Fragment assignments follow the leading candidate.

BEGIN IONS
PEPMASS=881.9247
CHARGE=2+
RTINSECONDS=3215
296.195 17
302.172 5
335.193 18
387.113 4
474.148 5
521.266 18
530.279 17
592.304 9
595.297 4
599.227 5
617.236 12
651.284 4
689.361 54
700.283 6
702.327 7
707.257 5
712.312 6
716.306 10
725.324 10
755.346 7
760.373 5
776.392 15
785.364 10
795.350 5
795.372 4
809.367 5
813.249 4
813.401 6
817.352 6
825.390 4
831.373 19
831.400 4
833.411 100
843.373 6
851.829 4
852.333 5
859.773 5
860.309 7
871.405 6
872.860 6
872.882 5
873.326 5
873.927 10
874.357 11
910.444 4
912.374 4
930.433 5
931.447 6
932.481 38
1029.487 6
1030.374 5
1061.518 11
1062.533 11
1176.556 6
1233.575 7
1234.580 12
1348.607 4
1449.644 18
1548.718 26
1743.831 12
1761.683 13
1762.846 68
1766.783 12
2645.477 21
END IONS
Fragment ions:
335.193,y3
521.266,y4
592.304,y5
689.361,y6
776.392,y7
833.411,y8
932.481,y9
1061.518,y10
1176.556,y11
1233.575,y12
1348.607,y13
1449.644,y14
725.324,y14++
1548.718,y15
825.390,y16++
530.279,b5
702.327,b7
831.373,b8
930.433,b9
296.195,b3-H2O
1762.846,p
302.172,TVT internal
Likeliest peptide: LTVTDGDEVGSPAWSTK [99%]
Chemical formula: C76H119N19O29 | Bonds covered: 14 of 16 | Measured neutral mass: 1761.835 Da | Residues whose order the peaks leave open: S15-K17

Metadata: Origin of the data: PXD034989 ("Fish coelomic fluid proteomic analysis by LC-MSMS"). Digestion of the proteins employed trypsin. The instrument in this experiment was timsTOF Pro.